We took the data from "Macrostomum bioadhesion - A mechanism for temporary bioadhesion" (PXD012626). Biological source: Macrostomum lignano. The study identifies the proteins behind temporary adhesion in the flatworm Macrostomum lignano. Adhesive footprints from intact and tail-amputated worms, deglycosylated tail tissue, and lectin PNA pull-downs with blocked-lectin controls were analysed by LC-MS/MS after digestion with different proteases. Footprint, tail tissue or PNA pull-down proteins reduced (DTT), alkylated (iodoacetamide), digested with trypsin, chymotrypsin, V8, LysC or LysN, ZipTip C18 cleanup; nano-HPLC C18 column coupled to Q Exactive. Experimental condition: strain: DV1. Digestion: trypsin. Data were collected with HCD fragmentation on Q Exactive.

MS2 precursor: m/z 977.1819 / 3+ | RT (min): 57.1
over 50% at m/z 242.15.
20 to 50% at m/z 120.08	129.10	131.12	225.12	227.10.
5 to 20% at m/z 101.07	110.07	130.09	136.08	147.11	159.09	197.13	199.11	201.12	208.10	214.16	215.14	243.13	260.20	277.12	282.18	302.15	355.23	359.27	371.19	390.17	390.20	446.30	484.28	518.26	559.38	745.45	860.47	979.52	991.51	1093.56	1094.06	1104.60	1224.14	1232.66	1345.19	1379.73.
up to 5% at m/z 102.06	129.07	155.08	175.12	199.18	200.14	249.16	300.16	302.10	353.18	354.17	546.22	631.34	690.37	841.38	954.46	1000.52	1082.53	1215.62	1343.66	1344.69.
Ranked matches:
#1 IQIEFLGESREPANIQLMDADLSVLK [0.99]
Calculated mass: 2928.5267 Da
Share of listed intensity explained: 72%
Backbone bonds with an ion: 16 of 25
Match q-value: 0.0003
Residues the ladder does not order: I1-Q2, G7-E8, S9-I15, A20-D21
Peak labels: imm(Q) (101.07), imm(E) (102.06), imm(F) (120.08), y1-H2O (129.10), y1-NH3 (130.09), y1 (147.11), EP-CO internal (199.11), LS internal (201.12), a2 (214.16), y4-NH3(2+) (215.14), b2-NH3 (225.12), EP internal (227.10), b2 (242.15), IE internal (243.13), y2 (260.20), EF internal (277.12), LGE internal (300.16), DAD internal (302.10), QIE-H2O internal (353.18), b3 (355.23), y3 (359.27), QIE internal (371.19), IEF internal (390.20), y4 (446.30), b4 (484.28), QIEF internal (518.26), y5 (559.38), b5 (631.34), y7 (745.45), y8 (860.47), y9 (991.51), y18(2+) (1000.52), y20(2+) (1093.56), y20(2+) iso1 (1094.06), y10 (1104.60), y11-NH3 (1215.62), y11 (1232.66)